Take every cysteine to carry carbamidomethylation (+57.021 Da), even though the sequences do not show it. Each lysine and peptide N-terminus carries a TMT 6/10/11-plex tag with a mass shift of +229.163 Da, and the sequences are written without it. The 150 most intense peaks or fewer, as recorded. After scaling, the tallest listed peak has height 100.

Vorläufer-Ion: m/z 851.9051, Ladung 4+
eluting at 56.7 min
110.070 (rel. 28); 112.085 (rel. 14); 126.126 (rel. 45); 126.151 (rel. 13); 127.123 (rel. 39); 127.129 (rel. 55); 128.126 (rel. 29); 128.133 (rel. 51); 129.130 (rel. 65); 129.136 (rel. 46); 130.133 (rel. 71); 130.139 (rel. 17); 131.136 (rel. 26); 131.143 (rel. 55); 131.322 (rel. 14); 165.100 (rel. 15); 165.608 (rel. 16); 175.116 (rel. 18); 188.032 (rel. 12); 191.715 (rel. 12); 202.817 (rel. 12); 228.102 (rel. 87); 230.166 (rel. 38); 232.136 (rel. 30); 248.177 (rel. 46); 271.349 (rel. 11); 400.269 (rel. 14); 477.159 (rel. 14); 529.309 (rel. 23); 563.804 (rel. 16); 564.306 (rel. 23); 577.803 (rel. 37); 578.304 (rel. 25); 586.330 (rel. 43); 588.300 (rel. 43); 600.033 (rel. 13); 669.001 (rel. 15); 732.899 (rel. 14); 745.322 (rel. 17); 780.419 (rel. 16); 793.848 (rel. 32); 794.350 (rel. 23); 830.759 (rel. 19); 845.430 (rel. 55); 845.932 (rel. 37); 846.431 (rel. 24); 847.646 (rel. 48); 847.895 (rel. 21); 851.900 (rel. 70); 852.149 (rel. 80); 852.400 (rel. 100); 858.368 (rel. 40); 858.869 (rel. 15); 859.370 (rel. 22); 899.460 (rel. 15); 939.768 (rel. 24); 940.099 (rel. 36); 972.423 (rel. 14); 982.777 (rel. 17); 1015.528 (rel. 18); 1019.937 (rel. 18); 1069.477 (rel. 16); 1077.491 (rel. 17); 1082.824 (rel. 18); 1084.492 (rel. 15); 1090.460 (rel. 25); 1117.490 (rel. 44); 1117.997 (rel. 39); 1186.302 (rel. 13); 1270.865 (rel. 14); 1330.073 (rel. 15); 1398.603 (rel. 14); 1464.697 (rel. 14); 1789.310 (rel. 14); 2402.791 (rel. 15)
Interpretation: GLEGPWERP(+15.99)PPLDEPQRDGNSEDQVEGR, probability 20%; alternatively GLEGPWERPP(+15.99)PLDEPQRDGNSEDQVEGR, probability 5%; alternatively GLEGPWERPPP(+15.99)LDEPQRDGNSEDQVEGR, probability 5%; alternatively GLEGPW(+15.99)ERPPPLDEPQRDGNSEDQVEGR, probability 5%
Positional isomers that this scan does not fully resolve.
Precursor neutral mass: 3403.591 Da
Marked peaks under the best match: imm R-NH3 112.085 | reporter 126.126 | reporter 127.123 | reporter 127.129 | reporter 128.126 | reporter 128.133 | reporter 129.130 | reporter 129.136 | reporter 130.133 | reporter 130.139 | reporter 131.136 | reporter 131.143 | y1 175.116 | whole tag 230.166 | y2 232.136 | b2 400.269 | b3 529.309 | b8^2+ 577.803 | b8^2+ iso1 578.304 | b4 586.330 | y5 588.300 | y13^2+ 745.322 | y14^2+ 793.848 | y14^2+ iso1 794.350 | b13^2+ 845.430 | b13^2+ iso1 845.932 | b13^2+ iso2 846.431 | prec-NH3^4+ 847.646 | prec-NH3^4+ iso1 847.895 | prec^4+ 851.900 | prec^4+ iso1 852.149 | prec^4+ iso2 852.400 | y15^2+ 858.368 | y15^2+ iso1 858.869 | y15^2+ iso2 859.370 | b23^3+ 939.768 | b23^3+ iso1 940.099 | y17^2+ 972.423 | y19^2+ 1069.477 | b27^3+ 1077.491 | y10 1090.460 | y20-NH3^2+ 1117.490 | y20-NH3^2+ iso1 1117.997

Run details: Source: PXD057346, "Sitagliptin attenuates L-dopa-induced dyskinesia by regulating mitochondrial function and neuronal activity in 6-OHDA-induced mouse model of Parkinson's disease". Origin (species): Mus musculus. Experimental condition: run type: fraction series; material: striatum; mixed conditions: vehicle + L-dopa and sitagliptin + L-dopa; fraction: fraction 03. Enzymatic digestion was performed using trypsin. MS/MS on Orbitrap Exploris 240, fragmentation by HCD.